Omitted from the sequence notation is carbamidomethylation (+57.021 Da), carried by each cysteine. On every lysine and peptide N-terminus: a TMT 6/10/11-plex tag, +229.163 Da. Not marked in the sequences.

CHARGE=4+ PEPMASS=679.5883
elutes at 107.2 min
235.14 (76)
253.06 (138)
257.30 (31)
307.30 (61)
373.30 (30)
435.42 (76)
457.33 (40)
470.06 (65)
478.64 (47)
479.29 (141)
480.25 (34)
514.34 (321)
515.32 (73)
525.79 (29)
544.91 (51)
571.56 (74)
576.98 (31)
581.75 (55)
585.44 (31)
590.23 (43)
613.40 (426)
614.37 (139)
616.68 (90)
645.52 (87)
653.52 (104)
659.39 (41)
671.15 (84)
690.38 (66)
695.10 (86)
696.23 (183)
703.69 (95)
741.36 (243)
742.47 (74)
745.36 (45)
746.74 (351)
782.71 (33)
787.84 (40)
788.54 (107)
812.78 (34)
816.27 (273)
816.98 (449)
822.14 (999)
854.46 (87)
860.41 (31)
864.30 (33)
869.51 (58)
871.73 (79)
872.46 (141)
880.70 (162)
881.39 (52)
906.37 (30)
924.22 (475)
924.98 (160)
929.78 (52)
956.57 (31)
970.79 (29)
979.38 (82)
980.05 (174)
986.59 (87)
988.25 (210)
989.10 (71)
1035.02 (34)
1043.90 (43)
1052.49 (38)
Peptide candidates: {"NLGVQQSQGWVHYMIHEPEPH": "firm"}
Elemental formula: C119[13C]4H180N33[15N]O34S | Calculated monoisotopic mass: 2714.3226 Da | Backbone bonds with an ion: 14 of 20 | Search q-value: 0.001 | Order not fixed by the main ion series: N1-L2, Q8-G9, H12-I15, P18-E19
Matched peaks:
235.14 y2-H2O
253.06 y2
457.33 b2
479.29 y4
480.25 y4 isotope
514.34 b3
515.32 b3 isotope
590.23 y5-H2O
613.40 b4
614.37 b4 isotope
616.68 y15^3
645.52 y10^2
695.10 y11^2
703.69 b16^3
741.36 b5
742.47 b5 isotope
745.36 y6
746.74 b17^3
787.84 y12^2
822.14 b19^3
854.46 b20^3
869.51 b6
880.70 y14^2
924.22 y15^2
956.57 b7
988.25 y16^2

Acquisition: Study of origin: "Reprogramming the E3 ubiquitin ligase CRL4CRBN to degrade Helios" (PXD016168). The sample was sourced from Homo sapiens. Sample details: run type: fraction series; strain: Jurkat; material: cells; health: T-cell acute lymphoblastic leukemia cell line; time: 4 hours; tmt channels: vehicle (DMSO) x3, ALV1 1 µM, ALV2 1 µM; fraction: 3. The proteins underwent trypsin digestion. Fragmentation: CID; instrument: Orbitrap Fusion Lumos. Low-resolution MS/MS; allow 0.5 m/z on fragment masses.